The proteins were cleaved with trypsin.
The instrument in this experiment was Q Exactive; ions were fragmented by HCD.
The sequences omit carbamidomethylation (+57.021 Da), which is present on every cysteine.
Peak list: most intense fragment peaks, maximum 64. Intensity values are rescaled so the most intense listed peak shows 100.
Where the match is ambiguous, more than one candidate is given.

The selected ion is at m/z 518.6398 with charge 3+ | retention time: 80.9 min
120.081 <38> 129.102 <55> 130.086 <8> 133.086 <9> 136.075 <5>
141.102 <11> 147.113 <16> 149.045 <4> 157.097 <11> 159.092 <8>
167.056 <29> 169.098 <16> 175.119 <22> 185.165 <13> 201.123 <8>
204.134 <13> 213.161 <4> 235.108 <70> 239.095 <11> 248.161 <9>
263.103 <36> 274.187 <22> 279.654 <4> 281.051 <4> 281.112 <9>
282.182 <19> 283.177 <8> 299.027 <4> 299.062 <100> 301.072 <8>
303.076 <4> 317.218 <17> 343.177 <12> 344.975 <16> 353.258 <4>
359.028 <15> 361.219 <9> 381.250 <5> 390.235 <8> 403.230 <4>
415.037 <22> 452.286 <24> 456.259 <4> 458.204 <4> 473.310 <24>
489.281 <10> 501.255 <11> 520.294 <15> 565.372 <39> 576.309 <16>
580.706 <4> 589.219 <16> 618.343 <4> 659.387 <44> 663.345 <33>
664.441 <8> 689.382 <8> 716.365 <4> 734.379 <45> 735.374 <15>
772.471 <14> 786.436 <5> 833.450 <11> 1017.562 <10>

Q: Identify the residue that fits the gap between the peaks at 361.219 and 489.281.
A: The two peaks differ by 128.062; this matches glutamine (Q), residue mass 128.059.

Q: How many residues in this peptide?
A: Residue count: 16.

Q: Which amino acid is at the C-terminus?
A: The residue is arginine (R).

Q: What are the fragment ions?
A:
175.119,y1 +R
274.187,y2 +V
361.219,y3 +S
489.281,y4 +Q
576.309,y5 +S
663.345,y6 +S
734.379,y7 +A
833.450,y8 +V
1017.562,y10 +AL
157.097,b2 +GV
279.654,y5-H2O²⁺
716.365,y7-H2O
129.102,a2
282.182,PAL internal
381.250,VPAL internal
452.286,PALVA internal
565.372,PALVAL internal

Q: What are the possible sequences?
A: GVPALVALVASSQSVR, 99%
Likely also present: DFIWGVIGK (2+), giving y1 147.113, y2 204.134, b2 263.103, y3 317.218, y5 473.310, y6 659.387, y7 772.471